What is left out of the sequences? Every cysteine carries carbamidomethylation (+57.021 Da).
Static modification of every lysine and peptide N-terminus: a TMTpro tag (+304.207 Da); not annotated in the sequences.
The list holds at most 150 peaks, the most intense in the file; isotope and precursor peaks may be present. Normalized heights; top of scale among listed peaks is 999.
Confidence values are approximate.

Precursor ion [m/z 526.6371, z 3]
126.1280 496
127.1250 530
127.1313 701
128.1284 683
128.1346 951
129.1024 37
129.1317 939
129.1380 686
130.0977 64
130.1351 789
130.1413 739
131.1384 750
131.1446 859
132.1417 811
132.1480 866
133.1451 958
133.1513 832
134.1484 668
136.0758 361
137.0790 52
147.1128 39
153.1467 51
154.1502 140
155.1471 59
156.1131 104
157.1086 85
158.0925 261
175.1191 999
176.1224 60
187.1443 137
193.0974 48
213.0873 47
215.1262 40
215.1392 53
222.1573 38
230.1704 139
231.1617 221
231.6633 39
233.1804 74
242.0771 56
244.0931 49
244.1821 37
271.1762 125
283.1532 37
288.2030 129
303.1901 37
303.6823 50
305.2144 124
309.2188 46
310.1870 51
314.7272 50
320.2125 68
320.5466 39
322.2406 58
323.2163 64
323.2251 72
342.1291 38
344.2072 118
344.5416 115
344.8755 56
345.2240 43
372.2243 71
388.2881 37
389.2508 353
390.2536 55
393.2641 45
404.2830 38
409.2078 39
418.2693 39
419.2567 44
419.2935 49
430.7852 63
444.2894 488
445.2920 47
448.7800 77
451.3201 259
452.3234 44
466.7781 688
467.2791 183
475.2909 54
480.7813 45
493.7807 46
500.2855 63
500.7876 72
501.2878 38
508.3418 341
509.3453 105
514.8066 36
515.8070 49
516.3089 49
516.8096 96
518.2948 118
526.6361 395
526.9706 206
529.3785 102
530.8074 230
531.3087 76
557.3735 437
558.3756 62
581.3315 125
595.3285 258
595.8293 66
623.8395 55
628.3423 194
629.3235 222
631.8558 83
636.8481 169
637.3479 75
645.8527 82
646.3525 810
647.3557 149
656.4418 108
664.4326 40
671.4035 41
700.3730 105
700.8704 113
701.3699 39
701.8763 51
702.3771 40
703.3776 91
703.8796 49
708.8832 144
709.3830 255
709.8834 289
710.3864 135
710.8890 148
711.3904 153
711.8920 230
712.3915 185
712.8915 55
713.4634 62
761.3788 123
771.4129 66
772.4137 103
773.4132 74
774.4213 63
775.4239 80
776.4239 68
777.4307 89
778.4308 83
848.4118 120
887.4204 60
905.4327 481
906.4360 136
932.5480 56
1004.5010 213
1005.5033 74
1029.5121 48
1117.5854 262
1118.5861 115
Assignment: RLVGSDQETLR (high, 99%)
Calculated monoisotopic mass: 1576.8858 Da
Mass error: +2.3 ppm
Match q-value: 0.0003
Protein match: Mitochondrial adenyl nucleotide antiporter SLC25A25 (Slc25a25, A2ASZ8)
Position in protein: 269-279
Taxon: Mus musculus
Stretches of unproven order: none
Peak labels: {"126.1280": "reporter ion", "127.1250": "reporter ion", "127.1313": "reporter ion", "128.1284": "reporter ion", "128.1346": "reporter ion", "129.1317": "reporter ion", "129.1380": "reporter ion", "130.1351": "reporter ion", "130.1413": "reporter ion", "131.1384": "reporter ion", "131.1446": "reporter ion", "132.1417": "reporter ion", "132.1480": "reporter ion", "133.1451": "reporter ion", "133.1513": "reporter ion", "134.1484": "reporter ion", "157.1086": "y_1-H2O", "158.0925": "y_1-NH3", "175.1191": "y_1", "176.1224": "y_1 isotope", "187.1443": "internal TL-CO", "215.1392": "internal TL", "231.1617": "b_1(2+)", "231.6633": "b_1(2+) isotope", "244.0931": "internal DQ", "271.1762": "y_2-NH3", "288.2030": "y_2", "305.2144": "whole tag", "372.2243": "y_3-NH3", "389.2508": "y_3", "390.2536": "y_3 isotope", "466.7781": "b_6(2+)", "467.2791": "b_6(2+) isotope", "500.2855": "y_4-H2O", "501.2878": "y_4-H2O isotope", "518.2948": "y_4", "526.6361": "p(3+)", "526.9706": "p(3+) isotope", "530.8074": "b_7(2+)", "531.3087": "b_7(2+) isotope", "557.3735": "b_2-NH3", "558.3756": "b_2-NH3 isotope", "595.3285": "b_8(2+)", "595.8293": "b_8(2+) isotope", "628.3423": "y_5-H2O", "629.3235": "y_5-NH3", "636.8481": "b_9-H2O(2+)", "637.3479": "b_9-H2O(2+) isotope", "645.8527": "b_9(2+)", "646.3525": "y_5", "647.3557": "y_5 isotope", "656.4418": "b_3-NH3", "713.4634": "b_4-NH3", "761.3788": "y_6", "848.4118": "y_7", "887.4204": "y_8-H2O", "905.4327": "y_8", "906.4360": "y_8 isotope", "932.5480": "b_6", "1004.5010": "y_9", "1005.5033": "y_9 isotope", "1117.5854": "y_10", "1118.5861": "y_10 isotope"}

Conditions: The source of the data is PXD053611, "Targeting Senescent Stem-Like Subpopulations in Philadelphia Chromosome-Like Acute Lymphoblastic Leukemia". The sample analysed here came from Mus musculus. Sample conditions: run type: fraction series; material: leukemia cells from xenograft; health: CRLF2-rearranged Ph-like B-cell acute lymphoblastic leukemia; treatment: ruxolitinib in vivo; extract: TiO2 phosphopeptide enrichment; mixed channels: ruxolitinib 0, 3, 7, 28, 56 days in two xenograft models; fraction: 20. The enzyme used for digestion was trypsin. MS2 spectra: HCD, acquired on Q Exactive HF.